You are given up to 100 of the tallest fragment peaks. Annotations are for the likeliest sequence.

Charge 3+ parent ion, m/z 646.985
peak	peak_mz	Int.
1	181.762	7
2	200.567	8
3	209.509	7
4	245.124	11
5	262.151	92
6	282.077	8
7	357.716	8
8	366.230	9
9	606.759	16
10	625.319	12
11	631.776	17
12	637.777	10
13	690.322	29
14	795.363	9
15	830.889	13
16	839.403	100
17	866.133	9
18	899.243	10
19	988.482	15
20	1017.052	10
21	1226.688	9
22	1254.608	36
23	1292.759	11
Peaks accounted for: [(262.151, "y2 +SR"), (795.363, "y7"), (625.319, "y11^2+"), (690.322, "b6"), (988.482, "b9 +VAQ"), (839.403, "b15^2+"), (245.124, "y2-NH3"), (830.889, "b15-NH3^2+")]
Proposed peptide: RYSAPDVAQRPYSADSR (0.90)
Molecular formula: C82H127N27O28; Calculated monoisotopic mass: 1937.9344 Da; Bonds covered: 4 of 16; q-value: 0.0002; Protein: Receptor, putative (CT0423, Q8KFA4); Location: 452-468; Organism: Chlorobaculum tepidum; Residues the ladder does not order: R1-D6, V7-Q9, P11-D15, S16-R17

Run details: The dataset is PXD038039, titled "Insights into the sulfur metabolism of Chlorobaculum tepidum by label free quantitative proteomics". Organism: Chlorobaculum tepidum TLS. Experimental condition: material: extracellular sulfur globules; time: 20 hours post incubation. Peptides were produced with trypsin as the protease. Ions fragmented via HCD.